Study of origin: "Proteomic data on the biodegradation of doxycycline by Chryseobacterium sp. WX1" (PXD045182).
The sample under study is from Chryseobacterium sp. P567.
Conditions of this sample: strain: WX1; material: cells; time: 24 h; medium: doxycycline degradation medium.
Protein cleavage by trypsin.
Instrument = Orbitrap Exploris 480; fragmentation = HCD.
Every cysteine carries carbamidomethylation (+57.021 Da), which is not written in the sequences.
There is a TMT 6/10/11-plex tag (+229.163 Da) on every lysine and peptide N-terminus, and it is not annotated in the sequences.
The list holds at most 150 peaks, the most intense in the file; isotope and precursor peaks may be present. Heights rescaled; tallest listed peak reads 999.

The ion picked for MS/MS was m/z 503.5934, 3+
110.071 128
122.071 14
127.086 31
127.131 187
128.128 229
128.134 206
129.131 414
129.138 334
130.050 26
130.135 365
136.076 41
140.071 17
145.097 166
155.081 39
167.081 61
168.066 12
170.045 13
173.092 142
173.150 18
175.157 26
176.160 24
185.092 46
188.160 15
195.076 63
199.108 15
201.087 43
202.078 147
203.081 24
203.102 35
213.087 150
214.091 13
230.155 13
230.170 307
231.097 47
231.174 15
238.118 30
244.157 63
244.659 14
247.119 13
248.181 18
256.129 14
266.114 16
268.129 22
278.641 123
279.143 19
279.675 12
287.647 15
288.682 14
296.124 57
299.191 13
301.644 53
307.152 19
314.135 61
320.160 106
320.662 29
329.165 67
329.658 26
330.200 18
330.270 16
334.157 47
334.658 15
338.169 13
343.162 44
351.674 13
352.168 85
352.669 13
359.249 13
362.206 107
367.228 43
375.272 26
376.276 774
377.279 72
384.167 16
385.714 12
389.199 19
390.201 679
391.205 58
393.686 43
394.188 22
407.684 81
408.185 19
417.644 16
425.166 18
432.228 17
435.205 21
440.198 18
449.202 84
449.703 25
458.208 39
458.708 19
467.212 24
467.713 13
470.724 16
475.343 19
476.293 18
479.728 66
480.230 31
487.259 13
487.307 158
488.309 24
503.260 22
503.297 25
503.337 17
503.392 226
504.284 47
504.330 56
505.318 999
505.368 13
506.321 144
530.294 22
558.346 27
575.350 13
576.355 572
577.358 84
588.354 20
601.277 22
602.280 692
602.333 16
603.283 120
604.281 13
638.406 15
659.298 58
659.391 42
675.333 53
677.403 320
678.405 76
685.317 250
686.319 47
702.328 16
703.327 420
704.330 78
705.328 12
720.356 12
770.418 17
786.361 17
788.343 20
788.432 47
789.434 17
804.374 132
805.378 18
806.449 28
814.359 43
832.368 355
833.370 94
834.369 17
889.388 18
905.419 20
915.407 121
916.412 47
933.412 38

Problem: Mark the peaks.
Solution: 505.318 [y2], 376.276 [y1], 602.280 [b3], 390.201 [b1], 576.355 [y3], 703.327 [b4], 129.131 [tag reporter], 130.135 [tag reporter], 832.368 [b5], 129.138 [tag reporter], 677.403 [y4], 230.170 [tag ion], 685.317 [b4-H2O], 128.128 [tag reporter], 128.134 [tag reporter], 127.131 [tag reporter], 145.097 [internal TA-CO], 487.307 [y2-H2O], 213.087 [internal PD], 506.321 [y2 isotope], 173.092 [internal TA], 804.374 [a5], 915.407 [b6-H2O], 603.283 [b3 isotope], 362.206 [a1], 833.370 [b5 isotope], 577.358 [y3 isotope], 704.330 [b4 isotope], 678.405 [y4 isotope], 377.279 [y1 isotope], 244.157 [y2-H2O++], 314.135 [internal PDT], 391.205 [b1 isotope], 296.124 [internal PDT-H2O], 675.333 [a4], 916.412 [b6-H2O isotope], 686.319 [b4-H2O isotope], 231.097 [internal TE], 788.432 [y5-H2O], 185.092 [internal PD-CO], 814.359 [b5-H2O], 201.087 [internal AE], 659.391 [y4-H2O], 155.081 [internal TA-H2O], 933.412 [b6], 203.102 [internal TE-CO], 806.449 [y5], 558.346 [y3-H2O], 488.309 [y2-H2O isotope], 905.419 [a6], 805.378 [a5 isotope], 330.200 [y4-H2O++], 789.434 [y5-H2O isotope], 834.369 [b5 2nd isotope], 231.174 [tag ion isotope], 244.659 [y2-H2O++ isotope], 288.682 [y3++], 359.249 [y1-NH3], 604.281 [b3 2nd isotope], 214.091 [internal PD isotope], 279.675 [y3-H2O++], 705.328 [b4 2nd isotope]

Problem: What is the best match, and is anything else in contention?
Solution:
  CPDTETAEK (prob. 0.99)